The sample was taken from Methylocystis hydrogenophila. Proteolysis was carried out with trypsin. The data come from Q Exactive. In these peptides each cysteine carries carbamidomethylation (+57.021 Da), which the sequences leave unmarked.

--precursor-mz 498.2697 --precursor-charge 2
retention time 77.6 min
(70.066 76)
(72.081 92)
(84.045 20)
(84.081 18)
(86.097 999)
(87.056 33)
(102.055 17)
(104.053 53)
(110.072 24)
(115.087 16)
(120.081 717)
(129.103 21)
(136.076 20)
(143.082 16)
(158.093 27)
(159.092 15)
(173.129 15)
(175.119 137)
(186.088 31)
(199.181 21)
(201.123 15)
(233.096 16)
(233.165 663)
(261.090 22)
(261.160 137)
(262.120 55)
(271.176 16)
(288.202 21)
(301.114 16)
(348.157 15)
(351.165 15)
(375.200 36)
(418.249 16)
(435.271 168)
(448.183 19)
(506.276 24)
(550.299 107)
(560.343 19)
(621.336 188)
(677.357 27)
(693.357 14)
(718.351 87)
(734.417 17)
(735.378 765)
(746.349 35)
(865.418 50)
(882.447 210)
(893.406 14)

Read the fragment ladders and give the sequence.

Precursor: m/z 498.2697; charge: 2+; neutral mass: 994.525 Da.

y fragments, read from the C-terminus, starting with one water and one proton (19.018):
y1 175.119: +156.101 = R
y2 288.202: +113.083 = L/I
y3 435.271: +147.069 = F
y4 550.299: +115.028 = D
y5 621.336: +71.037 = A
y6 735.378: +114.042 = N
y7 882.447: +147.069 = F
From the last y ion to the intact peptide (MH+): 113.09 = L/I

Here is the b series, read from the N-terminus and starting from a proton (1.007):
b2 261.160: +260.153 = tentatively F + L/I, order unknown
b3 375.200: +114.040 = N

The peptide comes out as LFNADFLR, calculated mass 994.524 Da. The ladders do not distinguish L from I.

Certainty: 0.99
Assignments: {"y1": 175.12, "y2": 288.20, "y3": 435.27, "y4": 550.30, "y5": 621.34, "y6": 735.38, "y7": 882.45, "b2": 261.16, "b3": 375.20, "y1-NH3": 158.09, "y2-NH3": 271.18, "y3-NH3": 418.25, "y6-NH3": 718.35, "y7-NH3": 865.42, "a2": 233.17, "NA internal": 186.09, "FN internal": 262.12, "NAD internal": 301.11, "FNAD internal": 448.18, "Imm-L/I": 86.10, "Imm-N": 87.06, "Imm-F": 120.08}